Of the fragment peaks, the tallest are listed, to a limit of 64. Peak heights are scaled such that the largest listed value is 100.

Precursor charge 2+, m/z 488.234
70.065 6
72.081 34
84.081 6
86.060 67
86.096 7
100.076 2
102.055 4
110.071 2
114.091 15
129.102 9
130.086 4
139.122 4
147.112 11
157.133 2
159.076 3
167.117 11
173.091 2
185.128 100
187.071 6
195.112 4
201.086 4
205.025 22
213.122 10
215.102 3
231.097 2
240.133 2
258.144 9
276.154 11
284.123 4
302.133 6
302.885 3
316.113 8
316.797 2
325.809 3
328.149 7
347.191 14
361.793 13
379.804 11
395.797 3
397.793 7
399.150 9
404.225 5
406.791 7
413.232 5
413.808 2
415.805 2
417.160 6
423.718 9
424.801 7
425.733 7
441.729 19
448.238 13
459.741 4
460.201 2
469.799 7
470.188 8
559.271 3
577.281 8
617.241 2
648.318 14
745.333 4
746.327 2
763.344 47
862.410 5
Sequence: (ac)-AVDAETAEK, probability 0.80
Measured neutral mass: 974.453 Da
Assigned peaks:
mz,ion
147.11,y1
276.15,y2
347.19,y3
448.24,y4
577.28,y5
648.32,y6
763.34,y7
862.41,y8
213.12,b2
328.15,b3
129.10,y1-H2O
130.09,y1-NH3
258.14,y2-H2O
559.27,y5-H2O
745.33,y7-H2O
195.11,b2-H2O
86.06,a1
185.13,a2
159.08,internal DA-CO
173.09,internal TA
187.07,internal DA
201.09,internal AE
215.10,internal VD
231.10,internal ET
284.12,internal AET-H2O
302.13,internal AET
316.11,internal DAE
417.16,internal DAET
72.08,Imm-V
84.08,Imm-K-NH3
102.06,Imm-E

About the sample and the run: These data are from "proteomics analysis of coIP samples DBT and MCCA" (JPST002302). The sample comes from Mus musculus. Experimental condition: treatment: anti-DBT antibody pull-down. Enzymatic digestion was performed using trypsin. For these measurements the instrument was Q Exactive and fragmentation was done by HCD.